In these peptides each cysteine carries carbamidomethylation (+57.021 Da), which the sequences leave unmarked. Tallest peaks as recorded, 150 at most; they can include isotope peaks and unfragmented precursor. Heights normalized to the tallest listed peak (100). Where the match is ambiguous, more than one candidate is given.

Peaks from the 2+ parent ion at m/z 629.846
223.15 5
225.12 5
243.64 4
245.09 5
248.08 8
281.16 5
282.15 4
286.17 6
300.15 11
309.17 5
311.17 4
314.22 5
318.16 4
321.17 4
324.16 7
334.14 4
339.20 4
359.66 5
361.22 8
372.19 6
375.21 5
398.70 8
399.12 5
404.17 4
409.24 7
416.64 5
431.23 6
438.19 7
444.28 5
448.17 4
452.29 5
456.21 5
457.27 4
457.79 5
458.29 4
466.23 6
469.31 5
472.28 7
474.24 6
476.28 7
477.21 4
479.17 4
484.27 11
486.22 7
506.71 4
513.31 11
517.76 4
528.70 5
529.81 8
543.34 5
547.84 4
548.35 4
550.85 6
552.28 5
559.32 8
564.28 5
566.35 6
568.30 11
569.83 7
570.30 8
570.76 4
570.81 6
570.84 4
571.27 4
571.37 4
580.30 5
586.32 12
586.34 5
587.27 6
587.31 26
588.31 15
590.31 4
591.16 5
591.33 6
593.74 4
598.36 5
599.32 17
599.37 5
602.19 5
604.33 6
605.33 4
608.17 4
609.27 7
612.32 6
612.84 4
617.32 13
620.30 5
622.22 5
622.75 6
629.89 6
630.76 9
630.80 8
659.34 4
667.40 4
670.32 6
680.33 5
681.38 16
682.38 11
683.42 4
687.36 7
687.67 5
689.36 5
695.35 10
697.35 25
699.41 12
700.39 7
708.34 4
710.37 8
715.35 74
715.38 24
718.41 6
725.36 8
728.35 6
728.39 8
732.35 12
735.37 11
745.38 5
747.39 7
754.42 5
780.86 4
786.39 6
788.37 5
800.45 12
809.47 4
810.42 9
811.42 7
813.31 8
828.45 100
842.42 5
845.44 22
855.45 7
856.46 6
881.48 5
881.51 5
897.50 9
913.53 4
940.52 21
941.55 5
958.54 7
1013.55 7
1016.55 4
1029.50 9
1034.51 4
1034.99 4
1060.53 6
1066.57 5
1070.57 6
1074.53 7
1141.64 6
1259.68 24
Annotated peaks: 431.23 -> y3 +QQR, 617.32 -> y4 +W, 732.35 -> y5 +D, 845.44 -> y6 +L, 828.45 -> b7, 1066.57 -> b9-H2O
Proposed peptide: TKLALDWQQR
Match probability: 40%

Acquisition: Species listed for the study: Saccharomyces cerevisiae and Escherichia coli str. K-12 substr. W3110. Conditions of this sample: extract: newly synthesised protein eluate (amino acid-blocked streptavidin beads). Protein cleavage by trypsin. The mass spectrometer was Bruker Daltonics timsTOF series.